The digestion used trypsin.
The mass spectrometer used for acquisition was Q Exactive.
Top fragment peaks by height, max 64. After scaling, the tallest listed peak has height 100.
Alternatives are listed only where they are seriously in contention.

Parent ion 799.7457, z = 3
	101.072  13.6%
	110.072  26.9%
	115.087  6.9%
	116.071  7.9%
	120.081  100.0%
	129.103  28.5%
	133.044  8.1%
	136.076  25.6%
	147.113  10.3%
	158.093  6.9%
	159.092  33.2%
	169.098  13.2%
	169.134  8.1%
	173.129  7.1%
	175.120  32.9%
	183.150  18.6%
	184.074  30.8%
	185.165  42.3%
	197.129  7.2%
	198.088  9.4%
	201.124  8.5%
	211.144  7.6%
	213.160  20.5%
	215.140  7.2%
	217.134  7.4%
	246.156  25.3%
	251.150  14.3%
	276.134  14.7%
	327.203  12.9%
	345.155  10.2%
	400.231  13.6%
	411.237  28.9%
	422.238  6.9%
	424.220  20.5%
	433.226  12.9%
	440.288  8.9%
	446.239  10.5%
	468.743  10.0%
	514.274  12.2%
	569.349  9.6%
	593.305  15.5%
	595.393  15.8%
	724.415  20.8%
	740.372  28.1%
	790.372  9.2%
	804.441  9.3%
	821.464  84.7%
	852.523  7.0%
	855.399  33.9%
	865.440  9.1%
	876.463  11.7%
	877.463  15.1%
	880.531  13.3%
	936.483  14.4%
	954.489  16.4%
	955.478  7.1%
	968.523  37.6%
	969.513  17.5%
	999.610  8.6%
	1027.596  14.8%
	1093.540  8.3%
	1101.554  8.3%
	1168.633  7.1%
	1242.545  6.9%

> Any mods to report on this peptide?
Yes. Modification(s): carbamidomethylation on C12.

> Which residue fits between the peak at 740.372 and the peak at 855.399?
gap=115.027; residue=aspartate (D); residue mass=115.027

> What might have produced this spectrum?
VLAERPTLFQNC(+57.02)LDFFAEAR (0.90)

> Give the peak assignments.
  101.072 imm(Q)
  120.081 imm(F)
  133.044 imm(C(cam))
  158.093 y1-NH3
  175.120 y1
  185.165 a2
  213.160 b2
  246.156 y2
  446.239 y4
  569.349 b5
  593.305 y5
  740.372 y6
  855.399 y7
  880.531 b8
  1027.596 b9
  1242.545 y10

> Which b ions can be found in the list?
b2, b5, b8 and b9.

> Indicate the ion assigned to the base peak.
The peak at m/z 120.081 is the ion imm(F), which here means the immonium ion of phenylalanine.